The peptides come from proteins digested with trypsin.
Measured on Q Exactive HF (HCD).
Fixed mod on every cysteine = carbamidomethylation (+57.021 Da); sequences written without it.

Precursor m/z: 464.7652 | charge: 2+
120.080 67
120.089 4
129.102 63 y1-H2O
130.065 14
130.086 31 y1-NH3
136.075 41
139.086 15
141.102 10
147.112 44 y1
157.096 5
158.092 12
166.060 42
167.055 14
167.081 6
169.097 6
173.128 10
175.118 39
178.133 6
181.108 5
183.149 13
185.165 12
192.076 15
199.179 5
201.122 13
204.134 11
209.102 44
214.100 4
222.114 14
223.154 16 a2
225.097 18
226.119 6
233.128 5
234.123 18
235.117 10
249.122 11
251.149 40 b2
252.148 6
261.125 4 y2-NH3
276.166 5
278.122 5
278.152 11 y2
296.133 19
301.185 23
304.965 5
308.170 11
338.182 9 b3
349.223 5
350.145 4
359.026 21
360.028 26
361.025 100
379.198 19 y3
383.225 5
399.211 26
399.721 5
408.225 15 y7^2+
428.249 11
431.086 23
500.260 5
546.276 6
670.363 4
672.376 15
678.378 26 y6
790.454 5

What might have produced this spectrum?
IHSLVTMK - high

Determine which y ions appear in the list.
y1, y2, y3, y6 and y7.

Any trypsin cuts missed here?
The peptide contains none.

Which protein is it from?
Regulator of G-protein signaling 12 (Rgs12, Q8CGE9), residues 267 to 274.